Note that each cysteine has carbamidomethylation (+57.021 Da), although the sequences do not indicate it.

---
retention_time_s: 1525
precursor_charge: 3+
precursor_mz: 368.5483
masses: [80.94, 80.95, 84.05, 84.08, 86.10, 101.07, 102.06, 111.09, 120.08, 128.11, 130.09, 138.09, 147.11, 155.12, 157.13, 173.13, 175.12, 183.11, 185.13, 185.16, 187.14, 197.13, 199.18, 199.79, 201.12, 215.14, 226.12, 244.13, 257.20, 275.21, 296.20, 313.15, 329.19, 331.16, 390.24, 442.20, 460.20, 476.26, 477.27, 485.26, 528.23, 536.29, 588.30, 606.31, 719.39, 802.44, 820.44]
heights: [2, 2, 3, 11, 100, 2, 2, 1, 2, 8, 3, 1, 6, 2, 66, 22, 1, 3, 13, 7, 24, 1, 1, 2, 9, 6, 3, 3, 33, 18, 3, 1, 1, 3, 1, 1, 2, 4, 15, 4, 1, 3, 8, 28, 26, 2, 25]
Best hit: AIVTIESDKK - 0.99
Modified residues: none | Molecular formula: C48H86N12O17 | Error: -0.3 ppm | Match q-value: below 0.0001 | Measured neutral mass: 1102.623 Da | Residues the ladder does not order: A1-I2
Fragment matches: 86.10 Imm-L/I | 157.13 a(2)+ | 257.20 y(2)-H2O+ | 606.31 y(5)+ | 719.39 y(6)+ | 820.44 y(7)+ | 187.14 int. TI-CO | 173.13 int. VT-CO | 275.21 y(2)+ | 477.27 y(4)+ | 185.13 b(2)+ | 84.08 Imm-K-NH3 | 201.12 int. VT | 588.30 y(5)-H2O+ | 147.11 y(1)+ | 215.14 int. TI | 84.05 Imm-E-H2O | 244.13 int. DK | 130.09 y(1)-NH3+ | 183.11 int. VT-H2O | 331.16 int. SDK | 460.20 int. ESDK | 102.06 Imm-E | 802.44 y(7)-H2O+ | 197.13 int. TI-H2O | 390.24 y(3)+ | 313.15 int. SDK-H2O

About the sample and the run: Derived from Schistosoma mansoni. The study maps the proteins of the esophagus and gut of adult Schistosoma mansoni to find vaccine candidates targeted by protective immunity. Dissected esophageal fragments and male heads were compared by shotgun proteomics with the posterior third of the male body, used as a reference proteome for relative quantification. enzyme=trypsin.